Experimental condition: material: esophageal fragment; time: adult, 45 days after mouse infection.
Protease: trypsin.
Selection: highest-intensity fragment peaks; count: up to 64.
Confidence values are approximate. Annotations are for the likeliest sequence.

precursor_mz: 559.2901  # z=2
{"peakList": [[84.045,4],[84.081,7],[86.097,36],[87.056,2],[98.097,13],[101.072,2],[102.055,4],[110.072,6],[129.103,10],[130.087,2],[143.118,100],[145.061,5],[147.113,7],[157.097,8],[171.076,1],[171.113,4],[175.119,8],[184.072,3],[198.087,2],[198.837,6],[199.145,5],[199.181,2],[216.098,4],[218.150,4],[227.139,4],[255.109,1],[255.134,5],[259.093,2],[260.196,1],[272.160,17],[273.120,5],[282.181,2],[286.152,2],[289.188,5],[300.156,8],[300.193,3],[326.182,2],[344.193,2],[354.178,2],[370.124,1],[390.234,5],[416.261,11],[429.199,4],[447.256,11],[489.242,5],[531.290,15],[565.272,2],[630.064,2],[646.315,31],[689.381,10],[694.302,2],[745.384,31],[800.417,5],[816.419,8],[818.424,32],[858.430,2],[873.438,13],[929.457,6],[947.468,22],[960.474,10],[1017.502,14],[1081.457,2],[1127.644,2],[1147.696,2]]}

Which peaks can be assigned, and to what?
y1 +K at 147.113, y2 +A at 218.150, y3 +A at 289.188, y4 +T at 390.234, y5 +G at 447.256, y7 +EL at 689.381, y8 +E at 818.424, y9 +E at 947.468, b1 +[Carbamidomethyl]-I at 171.113, b2 +E at 300.156, b3 +E at 429.199, y1-H2O at 129.103, y1-NH3 at 130.087, y8-H2O at 800.417, y9-H2O at 929.457, a1 at 143.118, a2 at 272.160, internal EE at 259.093, immonium E-H2O at 84.045, immonium K-NH3 at 84.081, immonium L/I at 86.097, immonium E at 102.055

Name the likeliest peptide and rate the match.
[Carbamidomethyl]-IEEELGTAAK - 0.85

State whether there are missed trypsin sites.
There are none.